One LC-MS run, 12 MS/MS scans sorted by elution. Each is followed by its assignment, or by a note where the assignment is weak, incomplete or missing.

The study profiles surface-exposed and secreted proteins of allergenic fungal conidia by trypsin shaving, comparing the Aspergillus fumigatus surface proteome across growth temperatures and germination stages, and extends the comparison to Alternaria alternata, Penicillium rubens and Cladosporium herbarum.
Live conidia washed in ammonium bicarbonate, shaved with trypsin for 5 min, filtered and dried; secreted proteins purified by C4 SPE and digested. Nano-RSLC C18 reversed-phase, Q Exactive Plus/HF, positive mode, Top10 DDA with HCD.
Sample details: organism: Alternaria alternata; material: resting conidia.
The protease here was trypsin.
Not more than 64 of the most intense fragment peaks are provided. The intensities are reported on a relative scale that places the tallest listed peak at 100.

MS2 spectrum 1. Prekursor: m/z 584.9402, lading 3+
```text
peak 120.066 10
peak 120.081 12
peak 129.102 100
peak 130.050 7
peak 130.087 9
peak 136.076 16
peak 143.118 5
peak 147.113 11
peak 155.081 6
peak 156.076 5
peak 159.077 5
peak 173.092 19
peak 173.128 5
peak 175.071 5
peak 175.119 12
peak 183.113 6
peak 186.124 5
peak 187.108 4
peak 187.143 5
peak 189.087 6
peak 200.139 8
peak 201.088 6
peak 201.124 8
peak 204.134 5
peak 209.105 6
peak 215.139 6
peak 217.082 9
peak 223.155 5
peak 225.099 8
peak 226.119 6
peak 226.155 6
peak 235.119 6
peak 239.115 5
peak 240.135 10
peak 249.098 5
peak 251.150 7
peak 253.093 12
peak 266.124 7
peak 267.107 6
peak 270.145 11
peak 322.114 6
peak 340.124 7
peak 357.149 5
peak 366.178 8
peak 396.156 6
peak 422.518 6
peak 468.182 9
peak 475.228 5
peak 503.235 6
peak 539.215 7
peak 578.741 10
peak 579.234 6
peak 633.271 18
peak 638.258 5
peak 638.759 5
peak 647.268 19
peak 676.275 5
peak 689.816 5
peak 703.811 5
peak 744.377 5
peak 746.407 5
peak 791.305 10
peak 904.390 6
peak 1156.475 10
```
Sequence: DSHQAHDIHDHLQVT, confident, 99%
Modified residues: none
Precursor neutral mass: 1751.799 Da
What each peak is:
120.07  y_1
340.12  b_3
468.18  b_4
539.22  b_5
676.28  b_6
791.31  b_7
396.16  b_7²⁺
904.39  b_8
1156.48  b_10
578.74  b_10²⁺
647.27  b_11²⁺
703.81  b_12²⁺
201.12  y_2-H2O
322.11  b_3-H2O
638.26  b_11-H2O²⁺
638.76  b_11-NH3²⁺
175.07  a_2
366.18  int HDI
503.24  int HDIH

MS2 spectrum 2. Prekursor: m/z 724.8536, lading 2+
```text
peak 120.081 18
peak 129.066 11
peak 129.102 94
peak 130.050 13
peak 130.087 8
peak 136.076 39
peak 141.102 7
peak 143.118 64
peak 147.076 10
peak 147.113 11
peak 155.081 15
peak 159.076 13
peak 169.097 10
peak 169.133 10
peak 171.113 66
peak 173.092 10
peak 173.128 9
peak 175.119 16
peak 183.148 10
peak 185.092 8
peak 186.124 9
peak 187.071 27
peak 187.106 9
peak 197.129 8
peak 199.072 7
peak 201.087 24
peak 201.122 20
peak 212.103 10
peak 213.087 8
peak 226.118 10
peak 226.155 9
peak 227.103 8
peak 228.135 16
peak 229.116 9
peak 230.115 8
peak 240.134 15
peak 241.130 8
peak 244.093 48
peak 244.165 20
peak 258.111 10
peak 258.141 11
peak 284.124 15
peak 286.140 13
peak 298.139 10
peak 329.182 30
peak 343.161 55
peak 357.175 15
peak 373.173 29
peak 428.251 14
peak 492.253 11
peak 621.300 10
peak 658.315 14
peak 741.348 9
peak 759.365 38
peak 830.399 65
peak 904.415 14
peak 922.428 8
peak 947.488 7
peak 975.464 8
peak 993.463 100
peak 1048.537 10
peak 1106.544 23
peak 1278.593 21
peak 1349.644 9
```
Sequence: VAGDIYATREPGEA, confident, 99%
Modified residues: none
Precursor neutral mass: 1447.693 Da
What each peak is:
373.17  y_4
658.32  y_6
759.37  y_7
830.40  y_8
993.46  y_9
1106.54  y_10
1278.59  y_12
1349.64  y_13
171.11  b_2
228.14  b_3
343.16  b_4
947.49  b_9
201.09  y_2-H2O
258.11  y_3-H2O
741.35  y_7-H2O
975.46  y_9-H2O
143.12  a_2
129.07  int AG
155.08  int PG
159.08  int GE-CO
173.09  int AT
187.07  int GE
201.12  int DI-CO
227.10  int EP
229.12  int DI
244.09  int AGD
284.12  int EPG
286.14  int GDI
357.18  int AGDI
492.25  int YATR
136.08  immonium Y

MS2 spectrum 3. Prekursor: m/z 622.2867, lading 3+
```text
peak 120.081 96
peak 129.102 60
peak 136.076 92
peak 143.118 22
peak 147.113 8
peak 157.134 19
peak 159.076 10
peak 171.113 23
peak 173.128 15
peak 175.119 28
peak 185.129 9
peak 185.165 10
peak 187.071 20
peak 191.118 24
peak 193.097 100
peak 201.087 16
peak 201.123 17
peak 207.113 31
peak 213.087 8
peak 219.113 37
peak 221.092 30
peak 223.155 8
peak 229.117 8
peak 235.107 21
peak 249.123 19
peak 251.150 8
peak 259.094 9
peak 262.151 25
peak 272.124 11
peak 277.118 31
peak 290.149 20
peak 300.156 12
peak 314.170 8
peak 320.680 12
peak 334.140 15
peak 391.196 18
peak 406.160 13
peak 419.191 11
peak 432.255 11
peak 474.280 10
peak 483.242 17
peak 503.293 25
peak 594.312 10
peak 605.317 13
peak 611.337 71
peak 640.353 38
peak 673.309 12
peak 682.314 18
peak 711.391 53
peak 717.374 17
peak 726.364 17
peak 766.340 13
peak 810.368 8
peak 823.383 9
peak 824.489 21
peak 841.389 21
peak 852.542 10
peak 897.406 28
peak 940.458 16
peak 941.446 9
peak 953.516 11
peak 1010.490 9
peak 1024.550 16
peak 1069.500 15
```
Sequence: GYIGEFEEVDDHRNGK, confident, 99%
Modified residues: none
Precursor neutral mass: 1863.838 Da
What each peak is:
147.11  y_1
474.28  y_4
611.34  y_5
726.36  y_6
841.39  y_7
940.46  y_8
1069.50  y_9
673.31  y_11²⁺
766.34  y_13²⁺
221.09  b_2
391.20  b_4
129.10  y_1-H2O
594.31  y_5-NH3
823.38  y_7-H2O
193.10  a_2
300.16  int IGE
334.14  int GEF
406.16  int EFE
120.08  immonium F
136.08  immonium Y

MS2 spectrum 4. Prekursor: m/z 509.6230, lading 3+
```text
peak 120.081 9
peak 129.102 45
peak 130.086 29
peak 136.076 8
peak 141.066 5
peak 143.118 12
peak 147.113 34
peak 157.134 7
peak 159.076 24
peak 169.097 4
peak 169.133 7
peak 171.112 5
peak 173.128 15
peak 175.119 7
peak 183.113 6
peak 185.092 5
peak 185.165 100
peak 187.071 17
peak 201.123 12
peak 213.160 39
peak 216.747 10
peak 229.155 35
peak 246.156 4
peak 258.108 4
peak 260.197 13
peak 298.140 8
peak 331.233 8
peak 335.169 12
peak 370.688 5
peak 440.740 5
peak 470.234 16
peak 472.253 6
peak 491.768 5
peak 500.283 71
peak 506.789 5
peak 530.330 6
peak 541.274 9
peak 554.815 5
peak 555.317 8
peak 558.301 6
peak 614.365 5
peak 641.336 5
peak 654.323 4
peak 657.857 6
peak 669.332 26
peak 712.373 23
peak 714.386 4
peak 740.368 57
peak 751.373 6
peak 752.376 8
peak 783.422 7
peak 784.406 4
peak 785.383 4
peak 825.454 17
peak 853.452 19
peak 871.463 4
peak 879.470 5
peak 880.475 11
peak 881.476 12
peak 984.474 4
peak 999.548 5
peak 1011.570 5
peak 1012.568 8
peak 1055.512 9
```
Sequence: VIVTDPRTDAQAIK, confident, 99%
Modified residues: none
Precursor neutral mass: 1525.847 Da
What each peak is:
147.11  y_1
260.20  y_2
331.23  y_3
530.33  y_5
999.55  y_9
500.28  y_9²⁺
657.86  y_12²⁺
213.16  b_2
129.10  y_1-H2O
130.09  y_1-NH3
491.77  y_9-NH3²⁺
185.17  a_2
470.23  int TDPR
541.27  int PRTDA
669.33  int PRTDAQ

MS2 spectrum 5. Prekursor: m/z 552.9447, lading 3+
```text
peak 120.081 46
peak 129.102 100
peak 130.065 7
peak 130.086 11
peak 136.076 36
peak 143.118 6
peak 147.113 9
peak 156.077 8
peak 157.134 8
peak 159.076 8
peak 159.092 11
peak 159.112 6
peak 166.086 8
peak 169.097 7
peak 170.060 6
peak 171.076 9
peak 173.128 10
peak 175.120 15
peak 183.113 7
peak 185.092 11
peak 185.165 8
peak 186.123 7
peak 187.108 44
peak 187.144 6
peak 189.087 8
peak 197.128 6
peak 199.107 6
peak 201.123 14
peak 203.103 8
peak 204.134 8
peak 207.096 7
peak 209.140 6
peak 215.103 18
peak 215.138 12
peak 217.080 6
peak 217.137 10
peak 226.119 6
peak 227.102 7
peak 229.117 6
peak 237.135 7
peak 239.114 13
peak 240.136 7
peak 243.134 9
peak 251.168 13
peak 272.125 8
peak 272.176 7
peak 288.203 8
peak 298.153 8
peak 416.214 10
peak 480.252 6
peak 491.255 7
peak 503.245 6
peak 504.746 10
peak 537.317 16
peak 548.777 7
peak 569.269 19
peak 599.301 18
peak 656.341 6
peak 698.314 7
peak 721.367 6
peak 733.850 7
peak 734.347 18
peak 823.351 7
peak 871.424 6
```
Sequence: DVMITHVEDDGRLR with an M+1 precursor, confident, 99%
Modified residues: none
Precursor neutral mass: 1655.812 Da (M+1 peak)
What each peak is:
175.12  y_1
288.20  y_2
251.17  y_4²⁺
480.25  y_8²⁺
548.78  y_9²⁺
599.30  y_10²⁺
721.37  y_12²⁺
215.10  b_2
187.11  a_2

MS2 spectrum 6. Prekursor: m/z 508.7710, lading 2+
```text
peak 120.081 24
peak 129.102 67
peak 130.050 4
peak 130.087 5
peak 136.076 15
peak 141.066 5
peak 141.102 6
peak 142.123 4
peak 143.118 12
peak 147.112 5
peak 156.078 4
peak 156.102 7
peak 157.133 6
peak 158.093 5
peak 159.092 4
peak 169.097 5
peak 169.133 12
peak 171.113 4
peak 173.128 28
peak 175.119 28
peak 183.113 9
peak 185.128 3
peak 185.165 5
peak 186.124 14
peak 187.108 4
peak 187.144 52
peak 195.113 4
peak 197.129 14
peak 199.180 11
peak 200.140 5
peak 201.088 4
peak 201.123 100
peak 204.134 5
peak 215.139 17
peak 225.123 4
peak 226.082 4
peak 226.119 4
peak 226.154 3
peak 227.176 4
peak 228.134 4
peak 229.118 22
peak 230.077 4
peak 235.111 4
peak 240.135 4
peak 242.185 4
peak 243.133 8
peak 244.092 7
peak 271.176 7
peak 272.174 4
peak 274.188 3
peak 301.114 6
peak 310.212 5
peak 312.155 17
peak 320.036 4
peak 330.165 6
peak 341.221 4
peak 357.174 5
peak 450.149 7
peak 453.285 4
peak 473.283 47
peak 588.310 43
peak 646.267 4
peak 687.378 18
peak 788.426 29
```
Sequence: DITVDGGALR, confident, 99%
Modified residues: none
Precursor neutral mass: 1015.527 Da
What each peak is:
175.12  y_1
473.28  y_5
588.31  y_6
687.38  y_7
788.43  y_8
229.12  b_2
330.17  b_3
158.09  y_1-NH3
271.18  y_2-NH3
312.16  b_3-H2O
201.12  a_2
157.13  int AL-CO
185.13  int AL
187.14  int IT-CO
197.13  int IT-H2O
215.14  int IT
230.08  int DGG
301.11  int DGGA

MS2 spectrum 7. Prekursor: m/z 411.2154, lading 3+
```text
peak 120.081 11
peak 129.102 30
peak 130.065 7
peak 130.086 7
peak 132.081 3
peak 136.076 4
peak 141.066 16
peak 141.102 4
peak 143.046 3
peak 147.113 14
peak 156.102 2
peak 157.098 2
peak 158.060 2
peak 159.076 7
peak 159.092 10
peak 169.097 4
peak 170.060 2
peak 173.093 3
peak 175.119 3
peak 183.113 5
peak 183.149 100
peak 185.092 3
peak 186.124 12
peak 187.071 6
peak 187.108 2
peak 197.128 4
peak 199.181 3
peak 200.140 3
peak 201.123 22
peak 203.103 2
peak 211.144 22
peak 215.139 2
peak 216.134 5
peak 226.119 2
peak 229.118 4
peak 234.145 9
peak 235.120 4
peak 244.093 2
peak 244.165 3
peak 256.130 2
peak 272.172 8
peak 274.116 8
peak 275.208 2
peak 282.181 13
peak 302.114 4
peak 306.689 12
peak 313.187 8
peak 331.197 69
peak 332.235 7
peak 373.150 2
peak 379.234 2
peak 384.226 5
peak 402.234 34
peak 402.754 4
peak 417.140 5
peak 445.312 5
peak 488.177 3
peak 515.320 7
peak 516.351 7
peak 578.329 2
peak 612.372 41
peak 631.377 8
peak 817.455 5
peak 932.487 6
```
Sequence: ADIDWDALGKK, fairly confident, 90%
Modified residues: none
Precursor neutral mass: 1230.624 Da
What each peak is:
147.11  y_1
275.21  y_2
445.31  y_4
516.35  y_5
631.38  y_6
817.46  y_7
932.49  y_8
187.07  b_2
129.10  y_1-H2O
130.09  y_1-NH3
159.08  a_2
159.09  immonium W

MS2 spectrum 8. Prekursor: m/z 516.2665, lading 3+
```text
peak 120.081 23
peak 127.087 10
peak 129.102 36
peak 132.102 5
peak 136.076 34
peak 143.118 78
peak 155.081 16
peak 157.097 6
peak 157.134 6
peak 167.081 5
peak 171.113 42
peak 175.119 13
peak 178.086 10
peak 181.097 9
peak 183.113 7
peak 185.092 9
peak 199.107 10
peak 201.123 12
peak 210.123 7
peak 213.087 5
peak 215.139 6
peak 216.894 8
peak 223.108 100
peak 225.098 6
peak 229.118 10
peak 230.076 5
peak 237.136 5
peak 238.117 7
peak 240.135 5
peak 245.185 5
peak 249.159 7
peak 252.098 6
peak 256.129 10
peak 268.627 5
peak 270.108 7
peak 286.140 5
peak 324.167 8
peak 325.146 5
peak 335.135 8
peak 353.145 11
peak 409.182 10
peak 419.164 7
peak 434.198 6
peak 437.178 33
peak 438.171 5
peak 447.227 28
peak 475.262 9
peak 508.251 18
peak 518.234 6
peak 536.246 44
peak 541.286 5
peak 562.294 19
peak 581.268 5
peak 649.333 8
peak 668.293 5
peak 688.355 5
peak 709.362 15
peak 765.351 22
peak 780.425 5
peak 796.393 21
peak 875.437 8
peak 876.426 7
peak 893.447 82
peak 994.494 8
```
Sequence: GLLDGPTPSFSGDRK, confident, 99%
Modified residues: none
Precursor neutral mass: 1545.778 Da
What each peak is:
475.26  y_4
562.29  y_5
709.36  y_6
796.39  y_7
893.45  y_8
447.23  y_8²⁺
994.49  y_9
171.11  b_2
129.10  y_1-H2O
875.44  y_8-H2O
876.43  y_8-NH3
143.12  a_2
238.12  int GPT-H2O
256.13  int GPT
270.11  int DGP
286.14  int LDG
120.08  immonium F

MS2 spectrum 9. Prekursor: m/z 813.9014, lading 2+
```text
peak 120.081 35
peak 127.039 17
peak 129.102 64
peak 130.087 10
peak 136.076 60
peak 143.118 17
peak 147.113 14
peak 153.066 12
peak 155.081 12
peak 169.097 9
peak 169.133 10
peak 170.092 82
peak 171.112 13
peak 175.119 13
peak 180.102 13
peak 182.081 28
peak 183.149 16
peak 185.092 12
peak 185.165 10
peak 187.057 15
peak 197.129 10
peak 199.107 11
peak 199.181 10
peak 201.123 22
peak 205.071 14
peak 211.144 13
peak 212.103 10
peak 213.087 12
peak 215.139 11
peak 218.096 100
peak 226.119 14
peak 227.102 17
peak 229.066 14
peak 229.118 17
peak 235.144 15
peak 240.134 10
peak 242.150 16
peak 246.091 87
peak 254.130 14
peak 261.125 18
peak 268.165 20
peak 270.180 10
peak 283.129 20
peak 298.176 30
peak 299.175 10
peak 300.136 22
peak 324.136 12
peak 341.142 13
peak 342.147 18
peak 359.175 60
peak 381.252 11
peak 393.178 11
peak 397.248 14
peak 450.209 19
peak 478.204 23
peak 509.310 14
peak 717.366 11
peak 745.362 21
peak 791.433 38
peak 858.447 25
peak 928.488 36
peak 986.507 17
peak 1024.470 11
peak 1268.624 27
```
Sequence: NMLPENHPGLLQTY, leaning, 70%; alternatively other, doubtful, 30%
Precursor neutral mass: 1625.788 Da
What each peak is:
182.08  y_1
283.13  y_2
791.43  y_7
928.49  y_8
1268.62  y_11
246.09  b_2
359.18  b_3
393.18  y_3-H2O
229.07  b_2-NH3
342.15  b_3-NH3
218.10  a_2
268.17  int PGL
381.25  int PGLL
478.20  int PENH
509.31  int PGLLQ
136.08  immonium Y

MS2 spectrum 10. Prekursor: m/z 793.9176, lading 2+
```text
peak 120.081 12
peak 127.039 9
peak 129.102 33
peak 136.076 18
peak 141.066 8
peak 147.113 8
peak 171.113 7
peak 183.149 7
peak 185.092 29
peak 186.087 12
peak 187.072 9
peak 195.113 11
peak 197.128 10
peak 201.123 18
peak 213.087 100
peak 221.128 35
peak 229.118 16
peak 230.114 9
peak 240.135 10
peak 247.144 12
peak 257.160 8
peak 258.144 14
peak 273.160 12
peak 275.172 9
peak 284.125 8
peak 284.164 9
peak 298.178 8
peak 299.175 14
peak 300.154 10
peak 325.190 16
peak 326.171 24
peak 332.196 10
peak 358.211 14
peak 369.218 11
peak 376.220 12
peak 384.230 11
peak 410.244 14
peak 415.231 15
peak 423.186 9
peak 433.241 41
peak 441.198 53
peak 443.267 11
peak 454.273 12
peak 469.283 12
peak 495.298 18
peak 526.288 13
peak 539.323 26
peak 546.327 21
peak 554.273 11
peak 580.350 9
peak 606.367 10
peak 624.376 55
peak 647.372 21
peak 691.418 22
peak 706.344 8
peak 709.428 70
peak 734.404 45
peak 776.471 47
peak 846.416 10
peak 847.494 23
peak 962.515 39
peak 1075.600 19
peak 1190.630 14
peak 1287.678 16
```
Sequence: ADIPDIDLSTIGTQK, confident, 99%
Modified residues: none
Precursor neutral mass: 1585.821 Da
What each peak is:
147.11  y_1
275.17  y_2
376.22  y_3
433.24  y_4
546.33  y_5
647.37  y_6
734.40  y_7
847.49  y_8
962.52  y_9
1075.60  y_10
1190.63  y_11
1287.68  y_12
187.07  b_2
300.15  b_3
129.10  y_1-H2O
257.16  y_2-H2O
258.14  y_2-NH3
358.21  y_3-H2O
415.23  y_4-H2O
326.17  int DIP
441.20  int DIPD

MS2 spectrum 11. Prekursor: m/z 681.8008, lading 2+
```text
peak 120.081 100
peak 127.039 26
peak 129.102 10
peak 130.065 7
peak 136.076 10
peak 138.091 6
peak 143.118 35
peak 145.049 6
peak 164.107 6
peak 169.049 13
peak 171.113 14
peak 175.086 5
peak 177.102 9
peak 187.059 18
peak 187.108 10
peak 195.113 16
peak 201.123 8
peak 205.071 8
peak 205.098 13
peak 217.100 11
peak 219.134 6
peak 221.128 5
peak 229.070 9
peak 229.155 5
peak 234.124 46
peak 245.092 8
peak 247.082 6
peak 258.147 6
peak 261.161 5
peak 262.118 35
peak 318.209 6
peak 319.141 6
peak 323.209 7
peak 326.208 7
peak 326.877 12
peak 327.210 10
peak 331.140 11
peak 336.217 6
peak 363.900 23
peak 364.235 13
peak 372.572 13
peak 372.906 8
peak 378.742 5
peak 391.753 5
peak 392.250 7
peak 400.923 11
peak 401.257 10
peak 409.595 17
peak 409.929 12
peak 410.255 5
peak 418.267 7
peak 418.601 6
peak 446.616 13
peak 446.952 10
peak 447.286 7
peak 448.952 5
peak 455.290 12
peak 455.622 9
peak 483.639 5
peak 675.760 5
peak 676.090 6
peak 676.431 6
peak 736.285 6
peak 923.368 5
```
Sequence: NFSESGNFGFGIS, leaning, 65%; alternatively other, doubtful, 35%
Precursor neutral mass: 1361.587 Da
What each peak is:
219.13  y_2
262.12  b_2
736.29  b_7
201.12  y_2-H2O
258.15  y_3-H2O
245.09  b_2-NH3
331.14  b_3-H2O
923.37  b_9-NH3
234.12  a_2
319.14  int GNF
120.08  immonium F

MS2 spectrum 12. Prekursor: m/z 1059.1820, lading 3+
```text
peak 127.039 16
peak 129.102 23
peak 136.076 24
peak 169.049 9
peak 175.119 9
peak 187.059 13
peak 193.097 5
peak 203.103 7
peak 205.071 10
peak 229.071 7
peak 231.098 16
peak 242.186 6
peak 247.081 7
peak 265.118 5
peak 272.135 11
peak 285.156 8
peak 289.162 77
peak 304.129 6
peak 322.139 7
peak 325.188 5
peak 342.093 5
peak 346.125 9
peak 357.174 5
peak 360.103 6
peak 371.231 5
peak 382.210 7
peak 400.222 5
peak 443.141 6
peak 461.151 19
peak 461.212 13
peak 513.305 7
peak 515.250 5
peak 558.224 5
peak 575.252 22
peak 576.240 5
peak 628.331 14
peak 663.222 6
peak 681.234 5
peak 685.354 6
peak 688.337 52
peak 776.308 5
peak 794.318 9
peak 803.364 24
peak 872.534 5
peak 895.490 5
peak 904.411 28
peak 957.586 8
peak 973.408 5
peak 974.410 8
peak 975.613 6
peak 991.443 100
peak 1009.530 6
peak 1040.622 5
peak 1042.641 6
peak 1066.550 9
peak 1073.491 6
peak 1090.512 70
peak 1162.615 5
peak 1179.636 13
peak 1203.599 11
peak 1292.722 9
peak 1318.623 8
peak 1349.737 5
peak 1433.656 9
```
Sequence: IKEAADGPLNGILGYTEDDIVSTDLNGDNR, confident, 98%
Modified residues: none
Precursor neutral mass: 3174.524 Da
What each peak is:
175.12  y_1
289.16  y_2
461.21  y_4
575.25  y_5
688.34  y_6
803.36  y_7
904.41  y_8
991.44  y_9
1090.51  y_10
1203.60  y_11
1318.62  y_12
1433.66  y_13
242.19  b_2
371.23  b_3
513.31  b_5
628.33  b_6
685.35  b_7
895.49  b_9
1009.53  b_10
1066.55  b_11
1179.64  b_12
1292.72  b_13
1349.74  b_14
272.14  y_2-NH3
558.22  y_5-NH3
974.41  y_9-NH3
1073.49  y_10-NH3
1162.62  b_12-NH3
203.10  int TE-CO
231.10  int TE
265.12  int YT
285.16  int LNG
304.13  int GYT-H2O
322.14  int GYT
325.19  int PLN
342.09  int EDD-H2O
346.13  int TED
360.10  int EDD
382.21  int GPLN
400.22  int KEAA
461.15  int TEDD
136.08  immonium Y